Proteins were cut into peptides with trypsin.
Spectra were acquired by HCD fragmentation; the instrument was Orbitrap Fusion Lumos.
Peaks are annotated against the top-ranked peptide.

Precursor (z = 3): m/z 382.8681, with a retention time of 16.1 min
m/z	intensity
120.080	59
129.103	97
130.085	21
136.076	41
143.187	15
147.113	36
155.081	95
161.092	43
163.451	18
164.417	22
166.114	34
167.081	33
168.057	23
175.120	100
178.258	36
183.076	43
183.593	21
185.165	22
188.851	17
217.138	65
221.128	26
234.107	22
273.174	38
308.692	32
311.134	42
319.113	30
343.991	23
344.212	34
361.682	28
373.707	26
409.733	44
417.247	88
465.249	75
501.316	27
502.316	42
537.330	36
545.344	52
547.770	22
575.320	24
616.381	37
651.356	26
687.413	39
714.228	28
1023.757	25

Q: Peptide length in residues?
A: Number of residues: 10.

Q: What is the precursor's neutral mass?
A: From (m/z − 1.00728) × 3 we get 1145.582 Da.

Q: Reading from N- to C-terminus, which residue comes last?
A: R = arginine.

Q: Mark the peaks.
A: y1 at 175.120; b2-H2O at 183.076; y4^2+ at 273.174; y5^2+ at 308.692; b3-H2O at 311.134; y6^2+ at 344.212; y7^2+ at 409.733; y3 at 417.247; y8-NH3^2+ at 465.249; y4 at 545.344; y5 at 616.381; y6 at 687.413

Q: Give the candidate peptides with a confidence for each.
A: EAQMAAKLER [0.99]

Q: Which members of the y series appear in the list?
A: y1, y3, y4, y5, y6 and y7.